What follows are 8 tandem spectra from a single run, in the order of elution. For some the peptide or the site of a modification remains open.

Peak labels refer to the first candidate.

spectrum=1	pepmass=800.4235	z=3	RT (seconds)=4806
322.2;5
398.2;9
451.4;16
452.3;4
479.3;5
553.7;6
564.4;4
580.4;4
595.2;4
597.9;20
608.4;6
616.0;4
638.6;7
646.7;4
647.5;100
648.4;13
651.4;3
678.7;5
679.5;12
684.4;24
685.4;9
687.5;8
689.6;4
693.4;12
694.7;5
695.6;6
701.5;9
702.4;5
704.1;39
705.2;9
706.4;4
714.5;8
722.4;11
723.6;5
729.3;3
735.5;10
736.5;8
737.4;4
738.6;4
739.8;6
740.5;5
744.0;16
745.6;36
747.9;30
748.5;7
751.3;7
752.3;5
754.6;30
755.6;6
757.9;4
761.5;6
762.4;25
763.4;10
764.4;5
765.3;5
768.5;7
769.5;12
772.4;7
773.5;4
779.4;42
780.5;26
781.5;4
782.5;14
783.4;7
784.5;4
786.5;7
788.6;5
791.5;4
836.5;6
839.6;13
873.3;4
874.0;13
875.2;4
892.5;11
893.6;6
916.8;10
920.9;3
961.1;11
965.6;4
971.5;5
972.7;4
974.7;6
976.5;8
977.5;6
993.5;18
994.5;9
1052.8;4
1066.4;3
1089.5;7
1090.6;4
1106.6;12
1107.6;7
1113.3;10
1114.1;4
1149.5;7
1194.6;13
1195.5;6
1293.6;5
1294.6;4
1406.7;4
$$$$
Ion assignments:
b9(2+)	647.5
y6	779.4
b10(2+)	704.1
b11-H2O(2+)	745.6
b11(2+)	754.6
y6 13C	780.5
y6-NH3	762.4
b3	684.4
b8(2+)	597.9
y8	993.5
b13(2+)	839.6
b8	1194.6
y9	1106.6
b15(2+)	961.1
y5	722.4
y7	892.5
y6-NH3 13C	763.4
b17(2+)	1113.3
b3 13C	685.4
y8 13C	994.5
y8-NH3	976.5
y9 13C	1107.6
y4	608.4
b8 13C	1195.5
y7 13C	893.6
y8-NH3 13C	977.5
b9	1293.6
y2	322.2
y3	479.3
y5 13C	723.6
b9 13C	1294.6
b10	1406.7
Peptide call: (tmtpro)-SYELPDGQVITIGNER(cit)FR
Chance of being right: 90%
Calculated mass: 2398.2453 Da
Share of listed intensity explained: 54%

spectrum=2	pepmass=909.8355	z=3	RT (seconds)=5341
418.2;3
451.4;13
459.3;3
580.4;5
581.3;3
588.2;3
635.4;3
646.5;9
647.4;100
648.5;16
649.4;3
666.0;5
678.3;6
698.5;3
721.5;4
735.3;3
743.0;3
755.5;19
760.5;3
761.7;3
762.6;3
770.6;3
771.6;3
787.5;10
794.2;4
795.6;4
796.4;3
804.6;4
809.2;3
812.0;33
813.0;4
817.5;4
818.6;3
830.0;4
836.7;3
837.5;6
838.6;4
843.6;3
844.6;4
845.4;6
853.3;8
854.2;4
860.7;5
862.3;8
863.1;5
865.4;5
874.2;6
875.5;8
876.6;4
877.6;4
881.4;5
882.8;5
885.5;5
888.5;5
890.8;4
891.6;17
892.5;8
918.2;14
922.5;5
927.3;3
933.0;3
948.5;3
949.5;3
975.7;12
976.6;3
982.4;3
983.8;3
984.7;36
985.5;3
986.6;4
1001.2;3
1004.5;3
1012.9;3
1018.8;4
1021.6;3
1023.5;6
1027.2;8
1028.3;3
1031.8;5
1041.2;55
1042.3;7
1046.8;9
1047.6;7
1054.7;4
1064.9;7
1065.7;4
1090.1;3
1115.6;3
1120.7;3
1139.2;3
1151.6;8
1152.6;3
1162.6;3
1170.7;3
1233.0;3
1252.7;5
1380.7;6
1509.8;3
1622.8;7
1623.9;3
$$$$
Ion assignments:
y3	647.4
b15(2+)	1041.2
b14(2+)	984.7
b11(2+)	812.0
b10(2+)	755.5
y3 13C	648.5
b13-H2O(2+)	918.2
y1	451.4
b14-H2O(2+)	975.7
b12(2+)	862.3
y5	875.5
b7	1151.6
b11	1622.8
b9	1380.7
b6	1023.5
b5	922.5
b8	1252.7
y5 13C	876.6
y6-H2O	986.6
b7 13C	1152.6
y4	760.5
b10	1509.8
b1	418.2
b11 13C	1623.9
y6	1004.5
Peptide call: (tmtpro)-LFLN(deam)ETQTQEITEDIPVK(tmtpro)
Chance of being right: 95%
Calculated mass: 2726.4875 Da
Share of listed intensity explained: 53%

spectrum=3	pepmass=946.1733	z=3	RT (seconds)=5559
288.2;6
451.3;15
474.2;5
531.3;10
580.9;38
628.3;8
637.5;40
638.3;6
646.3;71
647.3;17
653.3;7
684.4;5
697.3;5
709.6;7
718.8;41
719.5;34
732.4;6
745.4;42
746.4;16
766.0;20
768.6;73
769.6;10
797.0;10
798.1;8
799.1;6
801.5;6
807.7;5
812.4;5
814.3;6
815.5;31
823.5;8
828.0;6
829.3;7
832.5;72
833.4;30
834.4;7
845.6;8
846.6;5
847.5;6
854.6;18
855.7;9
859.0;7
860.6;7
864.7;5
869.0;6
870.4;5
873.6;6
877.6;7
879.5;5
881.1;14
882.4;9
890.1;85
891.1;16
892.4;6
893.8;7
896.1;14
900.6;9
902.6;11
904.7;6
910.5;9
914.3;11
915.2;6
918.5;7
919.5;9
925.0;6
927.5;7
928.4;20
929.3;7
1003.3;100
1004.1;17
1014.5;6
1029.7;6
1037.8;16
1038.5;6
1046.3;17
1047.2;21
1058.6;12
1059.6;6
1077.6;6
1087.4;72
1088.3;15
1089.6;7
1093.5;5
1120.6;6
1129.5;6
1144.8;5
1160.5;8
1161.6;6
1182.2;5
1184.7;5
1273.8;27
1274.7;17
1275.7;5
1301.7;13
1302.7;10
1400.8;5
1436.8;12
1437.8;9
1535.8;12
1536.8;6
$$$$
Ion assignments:
b17(2+)	1003.3
b15(2+)	890.1
b12(2+)	768.6
b19-H2O(2+)	1087.4
y8	832.5
y6	646.3
y7	745.4
b10(2+)	637.5
b9(2+)	580.9
y8 13C	833.4
b10	1273.8
b14(2+)	854.6
y6 13C	647.3
b10 13C	1274.7
y7 13C	746.4
b18-H2O(2+)	1037.8
b15-H2O(2+)	881.1
y13	1301.7
b12	1535.8
b11	1436.8
y10	1058.6
y13 13C	1302.7
b13(2+)	797.0
y5	531.3
b11 13C	1437.8
y6-H2O	628.3
b6	860.6
y9-H2O	927.5
y10 13C	1059.6
b5	732.4
y8-H2O	814.3
b12 13C	1536.8
y2	288.2
y14	1400.8
y4	474.2
Peptide call: (tmtpro)-GLAADQTQALYVGDAILSVN(deam)GADLR
Chance of being right: 98%
Calculated mass: 2835.4939 Da
Share of listed intensity explained: 59%

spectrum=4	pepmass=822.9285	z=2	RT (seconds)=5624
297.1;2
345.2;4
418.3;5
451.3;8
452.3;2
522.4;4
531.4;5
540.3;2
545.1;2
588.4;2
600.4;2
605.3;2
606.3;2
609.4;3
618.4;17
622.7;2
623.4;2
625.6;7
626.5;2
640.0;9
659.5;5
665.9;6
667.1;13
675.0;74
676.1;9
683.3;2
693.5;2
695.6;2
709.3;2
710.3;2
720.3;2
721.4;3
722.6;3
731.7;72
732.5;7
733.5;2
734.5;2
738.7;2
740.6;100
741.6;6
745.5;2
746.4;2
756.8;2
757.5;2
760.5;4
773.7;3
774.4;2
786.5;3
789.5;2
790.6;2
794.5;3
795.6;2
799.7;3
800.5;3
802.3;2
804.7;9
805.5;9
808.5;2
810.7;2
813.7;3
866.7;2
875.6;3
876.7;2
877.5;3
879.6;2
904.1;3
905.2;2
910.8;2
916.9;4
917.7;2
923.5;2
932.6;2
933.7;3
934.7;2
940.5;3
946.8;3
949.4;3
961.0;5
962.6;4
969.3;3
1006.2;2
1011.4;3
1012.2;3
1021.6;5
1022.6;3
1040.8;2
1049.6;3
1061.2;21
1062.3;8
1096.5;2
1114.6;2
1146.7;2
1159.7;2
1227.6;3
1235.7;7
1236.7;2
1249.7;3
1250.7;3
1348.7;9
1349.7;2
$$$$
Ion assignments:
b11	1348.7
b10	1235.7
b1	418.3
b4	659.5
b2	531.4
a8	1021.6
b5	760.5
b7	962.6
b6	875.6
y12	1227.6
b8	1049.6
b11 13C	1349.7
y2	297.1
y11	1114.6
b3	588.4
y6	683.3
b6 13C	876.7
b10 13C	1236.7
Peptide call: (tmtpro)-IIGATDSSGELMF
Chance of being right: 90%
Calculated mass: 1643.8401 Da
Share of listed intensity explained: 11%

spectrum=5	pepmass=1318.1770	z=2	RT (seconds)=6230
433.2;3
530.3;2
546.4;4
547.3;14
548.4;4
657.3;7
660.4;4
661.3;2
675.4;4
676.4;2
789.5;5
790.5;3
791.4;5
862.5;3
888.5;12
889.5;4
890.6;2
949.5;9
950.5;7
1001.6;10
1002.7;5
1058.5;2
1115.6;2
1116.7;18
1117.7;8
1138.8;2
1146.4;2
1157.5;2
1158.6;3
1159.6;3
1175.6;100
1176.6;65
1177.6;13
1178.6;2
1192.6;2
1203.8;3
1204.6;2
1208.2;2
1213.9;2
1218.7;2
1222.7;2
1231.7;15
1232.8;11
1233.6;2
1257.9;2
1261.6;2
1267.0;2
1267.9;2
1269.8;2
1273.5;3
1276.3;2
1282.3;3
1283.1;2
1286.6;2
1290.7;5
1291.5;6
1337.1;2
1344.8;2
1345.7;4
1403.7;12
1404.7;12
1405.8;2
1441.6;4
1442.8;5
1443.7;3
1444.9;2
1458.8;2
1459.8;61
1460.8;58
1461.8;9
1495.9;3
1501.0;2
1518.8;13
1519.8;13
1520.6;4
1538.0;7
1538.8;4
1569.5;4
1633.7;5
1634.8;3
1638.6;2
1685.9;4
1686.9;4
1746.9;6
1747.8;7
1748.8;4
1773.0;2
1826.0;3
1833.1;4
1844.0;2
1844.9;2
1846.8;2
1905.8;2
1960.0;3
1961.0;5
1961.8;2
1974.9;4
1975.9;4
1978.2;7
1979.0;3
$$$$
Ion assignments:
y11	1175.6
y11 13C	1176.6
b10	1459.8
b10 13C	1460.8
b7	1116.7
b8	1231.7
y5	547.3
y14	1518.8
y14 13C	1519.8
y13	1403.7
b5	888.5
y13 13C	1404.7
b8 13C	1232.8
b6	1001.6
y9	949.5
b7 13C	1117.7
y16 13C	1747.8
y9 13C	950.5
y16	1746.9
b4	789.5
y15	1633.7
y7	791.4
b6 13C	1002.7
y12	1290.7
b10-NH3	1442.8
b2	546.4
b15 13C	1975.9
y5 13C	548.4
b3	675.4
b12	1685.9
y6	660.4
b5 13C	889.5
b12 13C	1686.9
b15	1974.9
a8	1203.8
b10-NH3 13C	1443.7
y11-NH3	1158.6
y15 13C	1634.8
y12-NH3	1273.5
y18	1960.0
b4 13C	790.5
y8	862.5
b14-H2O	1826.0
b9	1344.8
b14	1844.0
b3 13C	676.4
y6 13C	661.3
b14 13C	1844.9
Peptide call: (tmtpro)-QLENVLDDLDPESAMLPAGFR isolated at M+1
Chance of being right: 99%
Calculated mass: 2633.3332 Da
Share of listed intensity explained: 78%

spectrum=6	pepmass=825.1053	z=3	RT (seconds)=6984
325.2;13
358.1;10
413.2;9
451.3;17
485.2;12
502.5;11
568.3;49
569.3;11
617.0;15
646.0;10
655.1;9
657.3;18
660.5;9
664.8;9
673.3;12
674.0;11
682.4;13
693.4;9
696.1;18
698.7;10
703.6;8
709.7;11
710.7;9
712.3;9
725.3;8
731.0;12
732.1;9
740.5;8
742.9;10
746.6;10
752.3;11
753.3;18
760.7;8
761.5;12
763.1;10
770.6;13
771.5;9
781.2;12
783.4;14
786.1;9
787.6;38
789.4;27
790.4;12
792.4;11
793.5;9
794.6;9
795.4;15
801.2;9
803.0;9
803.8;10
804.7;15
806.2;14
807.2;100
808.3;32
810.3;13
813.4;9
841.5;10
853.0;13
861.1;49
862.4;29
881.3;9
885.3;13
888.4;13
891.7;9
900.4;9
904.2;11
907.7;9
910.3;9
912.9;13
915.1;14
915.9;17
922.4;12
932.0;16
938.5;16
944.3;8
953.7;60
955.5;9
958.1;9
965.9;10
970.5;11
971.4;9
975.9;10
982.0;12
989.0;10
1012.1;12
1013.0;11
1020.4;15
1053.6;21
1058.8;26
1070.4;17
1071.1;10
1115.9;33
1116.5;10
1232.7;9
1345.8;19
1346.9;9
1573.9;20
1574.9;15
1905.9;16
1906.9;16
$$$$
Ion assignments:
b15(2+)	953.7
b13(2+)	861.1
y5	568.3
b12(2+)	787.6
b18(2+)	1115.9
b17(2+)	1058.8
b12	1573.9
b10	1345.8
y6	696.1
b4	657.3
y7	753.3
b15	1905.9
b15 13C	1906.9
b12 13C	1574.9
b5	770.6
b11(2+)	731.0
b10(2+)	673.3
y5 13C	569.3
b7	970.5
y3	358.1
b6	841.5
b10 13C	1346.9
b9	1232.7
y8	900.4
Peptide call: (tmtpro)-GPVVLAEDFLDIM(ox)GQPINPQ
Chance of being right: 90%
Calculated mass: 2472.2895 Da
Share of listed intensity explained: 34%

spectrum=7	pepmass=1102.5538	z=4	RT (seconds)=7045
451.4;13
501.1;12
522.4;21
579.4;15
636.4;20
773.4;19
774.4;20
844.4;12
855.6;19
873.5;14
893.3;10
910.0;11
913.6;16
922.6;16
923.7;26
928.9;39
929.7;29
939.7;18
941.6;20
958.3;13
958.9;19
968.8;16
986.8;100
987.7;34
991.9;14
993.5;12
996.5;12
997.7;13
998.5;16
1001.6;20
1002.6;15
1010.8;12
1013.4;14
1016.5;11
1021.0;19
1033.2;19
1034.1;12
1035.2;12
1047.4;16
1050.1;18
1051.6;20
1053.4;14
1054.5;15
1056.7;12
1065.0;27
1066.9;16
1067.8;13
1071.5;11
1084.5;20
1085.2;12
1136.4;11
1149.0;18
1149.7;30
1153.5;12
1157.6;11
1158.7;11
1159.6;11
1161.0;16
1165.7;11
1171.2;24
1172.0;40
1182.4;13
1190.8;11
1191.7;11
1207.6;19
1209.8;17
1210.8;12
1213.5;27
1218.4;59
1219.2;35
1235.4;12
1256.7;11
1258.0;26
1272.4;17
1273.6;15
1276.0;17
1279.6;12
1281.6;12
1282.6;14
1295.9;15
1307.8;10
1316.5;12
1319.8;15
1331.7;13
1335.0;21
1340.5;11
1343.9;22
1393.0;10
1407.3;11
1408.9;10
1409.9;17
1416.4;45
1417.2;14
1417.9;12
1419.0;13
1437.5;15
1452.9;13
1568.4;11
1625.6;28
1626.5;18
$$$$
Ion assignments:
b15(2+)	986.8
y18(2+)	1218.4
b14(2+)	928.9
b25(2+)	1625.6
b19(2+)	1213.5
b21(2+)	1343.9
y2	522.4
y6	1001.6
y3	636.4
y4	773.4
y19(2+)	1276.0
y6 13C	1002.6
y1	451.4
y20(2+)	1340.5
b8	1190.8
y8	1157.6
y21(2+)	1408.9
Peptide call: (tmtpro)-TPEVTC(cam)VVVDVSHEDPEVQFNWYVDGVEVHNAK(tmtpro) isolated at M+1
Chance of being right: 40%
Runners-up: (tmtpro)-TPEVTC(cam)VVVDVSHEDPEVQFN(deam)WYVDGVEVHNAK(tmtpro) 30%; (tmtpro)-TPEVTC(cam)VVVDVSHEDPEVQFNWYVDGVEVHN(deam)AK(tmtpro) 10%; (tmtpro)-TPEVTC(cam)VVVDVSHEDPEVQ(deam)FNWYVDGVEVHNAK(tmtpro) 10%

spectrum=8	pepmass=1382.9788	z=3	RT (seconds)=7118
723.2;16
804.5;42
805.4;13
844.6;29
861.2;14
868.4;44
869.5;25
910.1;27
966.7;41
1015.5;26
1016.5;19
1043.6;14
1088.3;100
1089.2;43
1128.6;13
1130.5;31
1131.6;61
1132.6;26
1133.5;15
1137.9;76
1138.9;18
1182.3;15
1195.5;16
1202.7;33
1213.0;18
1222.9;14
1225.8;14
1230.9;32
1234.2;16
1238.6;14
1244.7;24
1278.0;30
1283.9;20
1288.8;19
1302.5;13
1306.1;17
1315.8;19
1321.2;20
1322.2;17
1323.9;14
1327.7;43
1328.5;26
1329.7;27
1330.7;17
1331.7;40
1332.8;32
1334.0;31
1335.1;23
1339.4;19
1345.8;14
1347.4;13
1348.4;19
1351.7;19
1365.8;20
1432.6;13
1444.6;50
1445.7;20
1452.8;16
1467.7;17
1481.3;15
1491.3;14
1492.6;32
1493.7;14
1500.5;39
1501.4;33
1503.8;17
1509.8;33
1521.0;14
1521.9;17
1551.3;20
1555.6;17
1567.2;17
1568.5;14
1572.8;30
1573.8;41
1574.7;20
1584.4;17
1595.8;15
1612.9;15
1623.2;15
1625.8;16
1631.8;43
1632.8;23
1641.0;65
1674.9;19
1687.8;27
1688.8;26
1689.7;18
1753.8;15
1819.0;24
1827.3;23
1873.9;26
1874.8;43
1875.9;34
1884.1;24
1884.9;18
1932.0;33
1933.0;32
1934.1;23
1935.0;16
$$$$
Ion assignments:
b17(2+)	1088.3
b18(2+)	1137.9
b8	1131.6
y7	868.4
b5	804.5
b10	1331.7
b26-H2O(2+)	1500.5
b15	1932.0
b9	1202.7
b15 13C	1933.0
b10 13C	1332.8
b20(2+)	1230.9
y9	1130.5
b12 or y14	1572.8
b13 or y15	1687.8
b8 13C	1132.6
y8	1015.5
y17	1873.9
y7 13C	869.5
b14	1819.0
y8 13C	1016.5
b27(2+)	1567.2
b25(2+)	1452.8
b18-H2O(2+)	1128.6
b5 13C	805.4
Peptide call: (tmtpro)-SLGQNPTEAELQDMINEVDADGNGTIDFPEFLTMM
Chance of being right: 90%
Calculated mass: 4145.9080 Da
Share of listed intensity explained: 34%

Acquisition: The sample was taken from Homo sapiens. The sample: material: retina (macular punch inferior to fovea); mixed in multiplex: post-mortem interval 12 h and 18 h, 7 donors; fraction: high pH fraction 23% acetonitrile. Digestion: trypsin. Acquired on Orbitrap Eclipse with CID. The fragment scans are low resolution (about ±0.5 m/z).